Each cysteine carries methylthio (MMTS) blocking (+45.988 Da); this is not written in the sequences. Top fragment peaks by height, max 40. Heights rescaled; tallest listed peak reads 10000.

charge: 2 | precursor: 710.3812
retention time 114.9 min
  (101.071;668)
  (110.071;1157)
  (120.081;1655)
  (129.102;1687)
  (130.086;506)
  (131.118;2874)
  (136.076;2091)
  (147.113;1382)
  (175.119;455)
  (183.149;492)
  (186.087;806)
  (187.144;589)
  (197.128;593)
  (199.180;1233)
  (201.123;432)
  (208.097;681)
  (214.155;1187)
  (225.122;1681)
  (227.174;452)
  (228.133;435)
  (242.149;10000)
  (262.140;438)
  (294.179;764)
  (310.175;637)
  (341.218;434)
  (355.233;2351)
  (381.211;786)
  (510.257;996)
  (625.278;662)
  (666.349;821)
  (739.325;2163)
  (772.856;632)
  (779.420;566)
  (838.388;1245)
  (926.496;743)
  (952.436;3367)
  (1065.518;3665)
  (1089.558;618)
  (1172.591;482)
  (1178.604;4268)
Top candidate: LQILNVNDESFK - probable, 90%
Chemical formula: C63H102N16O21
Mass error: +5.1 ppm
Share of listed intensity explained: 73%
Bonds covered: 10 of 11
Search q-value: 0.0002
Source protein: Nucleoporin NUP120 (NUP120, P35729)
Position in protein: 363-374
Stretches of unproven order: L1-Q2
Peak assignments: 147.11 is y1; 294.18 is y2; 381.21 is y3; 510.26 is y4; 625.28 is y5; 739.33 is y6; 838.39 is y7; 952.44 is y8; 1065.52 is y9; 1178.60 is y10; 242.15 is b2; 355.23 is b3; 129.10 is y1-H2O; 130.09 is y1-NH3; 225.12 is b2-NH3; 214.16 is a2; 199.18 is internal IL-CO; 227.17 is internal IL; 228.13 is internal LN; 341.22 is internal ILN; 101.07 is imm. Q; 120.08 is imm. F

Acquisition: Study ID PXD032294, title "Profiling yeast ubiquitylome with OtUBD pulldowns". The biological source of the sample is Saccharomyces cerevisiae. Peptides were produced with trypsin as the protease. Instrument for these spectra: Q Exactive.